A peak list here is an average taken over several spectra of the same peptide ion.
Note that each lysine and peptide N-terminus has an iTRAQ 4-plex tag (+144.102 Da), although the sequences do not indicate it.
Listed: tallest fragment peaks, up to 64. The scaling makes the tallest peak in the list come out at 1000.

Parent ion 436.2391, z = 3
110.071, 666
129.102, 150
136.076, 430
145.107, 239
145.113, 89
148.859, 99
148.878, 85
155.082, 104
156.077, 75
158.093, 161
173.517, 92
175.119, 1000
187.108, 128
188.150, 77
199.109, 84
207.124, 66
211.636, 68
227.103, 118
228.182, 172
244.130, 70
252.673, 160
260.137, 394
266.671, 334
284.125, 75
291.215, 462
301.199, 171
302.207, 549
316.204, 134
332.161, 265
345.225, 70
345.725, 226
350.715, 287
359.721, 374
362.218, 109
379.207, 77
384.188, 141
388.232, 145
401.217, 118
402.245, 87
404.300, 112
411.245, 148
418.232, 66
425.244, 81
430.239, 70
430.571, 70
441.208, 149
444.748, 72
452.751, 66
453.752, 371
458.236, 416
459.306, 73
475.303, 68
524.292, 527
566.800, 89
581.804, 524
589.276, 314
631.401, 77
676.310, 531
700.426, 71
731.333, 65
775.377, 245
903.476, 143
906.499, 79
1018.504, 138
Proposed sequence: DKVSMGPER, firm
Molecular formula: C49[13C]6H95N15[15N]2O17S
Calculated monoisotopic mass: 1305.6955 Da
Explained intensity: 54%
Bond coverage: 7 of 8
Order taken from the database: P7-E8
Peak identities:
y1 175.119
y6 676.310
y8^2 524.292
y4 458.236
b1 260.137
b4^2 359.721
b6^2 453.752
b2^2 266.671
y5 589.276
b4-H2O^2 350.715
y7 775.377
cleaved tag 145.107
y1-NH3 158.093
y4-NH3 441.208
y3-NH3 384.188
b3^2 316.204
internal VS 187.108
internal PE 227.103
y3 401.217
internal GP 155.082
b8^2 566.800
internal PE-CO 199.109
b5^2 425.244
b6 906.499
b3 631.401
internal GPE 284.125
internal KVS 459.306
b6-H2O^2 444.748
b4-H2O 700.426
parent-H2O^3 13C 430.571
parent-H2O^3 430.239

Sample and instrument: The material is from Plasmodium falciparum. The data were collected using HCD fragmentation.